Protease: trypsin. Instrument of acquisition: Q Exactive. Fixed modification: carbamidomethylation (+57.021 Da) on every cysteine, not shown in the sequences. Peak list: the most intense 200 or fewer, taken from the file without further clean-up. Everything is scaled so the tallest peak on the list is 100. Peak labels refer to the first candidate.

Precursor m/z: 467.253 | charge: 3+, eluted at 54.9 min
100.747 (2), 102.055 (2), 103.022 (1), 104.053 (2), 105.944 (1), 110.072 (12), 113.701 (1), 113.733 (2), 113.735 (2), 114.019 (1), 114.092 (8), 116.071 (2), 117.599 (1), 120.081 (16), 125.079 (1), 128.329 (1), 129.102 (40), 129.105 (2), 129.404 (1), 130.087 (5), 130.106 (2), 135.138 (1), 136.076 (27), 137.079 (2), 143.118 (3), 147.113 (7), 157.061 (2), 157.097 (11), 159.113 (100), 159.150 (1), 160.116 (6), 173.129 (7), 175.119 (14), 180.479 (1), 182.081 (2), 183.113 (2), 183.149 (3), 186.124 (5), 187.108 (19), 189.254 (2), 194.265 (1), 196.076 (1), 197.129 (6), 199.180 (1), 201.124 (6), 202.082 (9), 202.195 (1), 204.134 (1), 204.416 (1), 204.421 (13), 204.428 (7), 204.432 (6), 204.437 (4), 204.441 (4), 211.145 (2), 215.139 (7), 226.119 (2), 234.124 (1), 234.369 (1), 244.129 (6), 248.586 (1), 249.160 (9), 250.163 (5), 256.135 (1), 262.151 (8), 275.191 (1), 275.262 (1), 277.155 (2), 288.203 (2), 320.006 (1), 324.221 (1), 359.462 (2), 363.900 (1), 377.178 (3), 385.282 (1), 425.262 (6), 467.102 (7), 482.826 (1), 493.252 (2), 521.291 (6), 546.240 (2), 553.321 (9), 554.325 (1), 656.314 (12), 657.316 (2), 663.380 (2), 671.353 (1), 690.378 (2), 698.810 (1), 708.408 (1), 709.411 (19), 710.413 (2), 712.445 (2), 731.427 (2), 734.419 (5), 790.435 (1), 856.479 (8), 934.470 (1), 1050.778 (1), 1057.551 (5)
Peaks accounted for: 175.12: y1, 288.20: y2, 425.26: y3, 553.32: y4, 709.41: y6, 856.48: y7, 1057.55: y9, 187.11: b2, 244.13: b3, 226.12: b3-H2O, 159.11: a2, 129.10: VG-CO internal, 157.10: VG internal, 202.08: SN internal, 110.07: imm. H, 120.08: imm. F, 160.12: a2 iso1, 554.33: y4 iso1, 710.41: y6 iso1
Likeliest peptide: SVGVSNFGVQHLR
P(correct): 99%
Calculated monoisotopic mass: 1398.7368 Da
Intensity explained: 52%
Observed mass: 1398.737 Da
Order not fixed by the main ion series: S1-V2, S5-N6, G8-V9